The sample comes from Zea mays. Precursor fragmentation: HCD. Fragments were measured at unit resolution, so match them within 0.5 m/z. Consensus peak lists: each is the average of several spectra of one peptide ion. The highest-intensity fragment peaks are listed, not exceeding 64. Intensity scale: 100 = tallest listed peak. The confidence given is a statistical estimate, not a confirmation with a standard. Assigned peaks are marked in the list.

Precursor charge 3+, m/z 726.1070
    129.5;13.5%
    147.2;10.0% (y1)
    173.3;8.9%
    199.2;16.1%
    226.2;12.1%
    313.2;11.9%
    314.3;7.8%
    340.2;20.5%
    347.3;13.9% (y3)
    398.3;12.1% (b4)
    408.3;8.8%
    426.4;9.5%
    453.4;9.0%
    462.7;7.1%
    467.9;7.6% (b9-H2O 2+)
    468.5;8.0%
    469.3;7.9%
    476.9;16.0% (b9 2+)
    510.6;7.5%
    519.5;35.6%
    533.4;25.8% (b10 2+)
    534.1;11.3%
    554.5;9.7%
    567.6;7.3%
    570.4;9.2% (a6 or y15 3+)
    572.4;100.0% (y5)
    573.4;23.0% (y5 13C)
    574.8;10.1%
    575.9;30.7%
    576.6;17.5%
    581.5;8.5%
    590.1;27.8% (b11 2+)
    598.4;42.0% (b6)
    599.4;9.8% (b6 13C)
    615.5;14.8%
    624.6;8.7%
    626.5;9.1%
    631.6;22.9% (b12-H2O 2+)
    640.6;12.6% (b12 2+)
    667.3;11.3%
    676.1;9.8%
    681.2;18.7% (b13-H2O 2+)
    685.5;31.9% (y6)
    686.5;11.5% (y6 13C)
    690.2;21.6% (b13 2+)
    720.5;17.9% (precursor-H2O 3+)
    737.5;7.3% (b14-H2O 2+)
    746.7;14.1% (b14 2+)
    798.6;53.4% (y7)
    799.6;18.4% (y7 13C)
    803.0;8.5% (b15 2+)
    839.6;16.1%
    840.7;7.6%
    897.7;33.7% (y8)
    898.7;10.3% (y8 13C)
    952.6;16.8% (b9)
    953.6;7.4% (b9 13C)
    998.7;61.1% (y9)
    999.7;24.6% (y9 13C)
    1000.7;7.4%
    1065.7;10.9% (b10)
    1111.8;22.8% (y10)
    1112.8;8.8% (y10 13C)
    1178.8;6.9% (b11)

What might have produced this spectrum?
1. GALRAEKPELLTVILPQSLK (prob. 99%)